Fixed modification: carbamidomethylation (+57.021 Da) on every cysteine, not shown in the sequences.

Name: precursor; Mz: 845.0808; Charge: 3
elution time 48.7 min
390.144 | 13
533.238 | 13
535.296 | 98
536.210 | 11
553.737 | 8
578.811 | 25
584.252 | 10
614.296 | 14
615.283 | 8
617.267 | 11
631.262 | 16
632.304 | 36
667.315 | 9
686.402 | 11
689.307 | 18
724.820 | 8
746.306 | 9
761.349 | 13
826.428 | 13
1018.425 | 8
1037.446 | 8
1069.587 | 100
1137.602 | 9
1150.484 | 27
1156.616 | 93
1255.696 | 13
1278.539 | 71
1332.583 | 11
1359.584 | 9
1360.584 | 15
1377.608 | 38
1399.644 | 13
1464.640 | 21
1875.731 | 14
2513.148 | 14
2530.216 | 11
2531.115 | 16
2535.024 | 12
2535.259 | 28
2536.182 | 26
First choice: AVSQM(ox)VEQM(ox)NQVSPQGTEVTLPK
Probability correct: 0.90
Other possibilities: none close
Calculated monoisotopic mass: 2532.2200 Da
Precursor error: +0.2 ppm
Share of listed intensity explained: 70%
Bonds covered: 8 of 22
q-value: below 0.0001
Residues the ladder does not order: A1-M5, Q8-N10, P14-T17, E18-K23
Peak identities:
390.144 | 13 internal QM(ox)N
533.238 | 13 b5+
535.296 | 98 y10++
536.210 | 11 none
553.737 | 8 none
578.811 | 25 y11++
584.252 | 10 none
614.296 | 14 b6-H2O+
615.283 | 8 b6-NH3+
617.267 | 11 none
631.262 | 16 none
632.304 | 36 b6+
667.315 | 9 none
686.402 | 11 y6+
689.307 | 18 none
724.820 | 8 none
746.306 | 9 none
761.349 | 13 b7+
826.428 | 13 none
1018.425 | 8 b9-H2O+
1037.446 | 8 none
1069.587 | 100 y10+
1137.602 | 9 none
1150.484 | 27 b10+
1156.616 | 93 y11+
1255.696 | 13 y12+
1278.539 | 71 b11+
1332.583 | 11 none
1359.584 | 9 b12-H2O+
1360.584 | 15 b12-NH3+
1377.608 | 38 b12+
1399.644 | 13 none
1464.640 | 21 b13+
1875.731 | 14 none
2513.148 | 14 none
2530.216 | 11 none
2531.115 | 16 none
2535.024 | 12 none
2535.259 | 28 none
2536.182 | 26 none

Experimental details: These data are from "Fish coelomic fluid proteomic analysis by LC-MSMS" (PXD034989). Cleavage enzyme: trypsin. Measured on timsTOF Pro.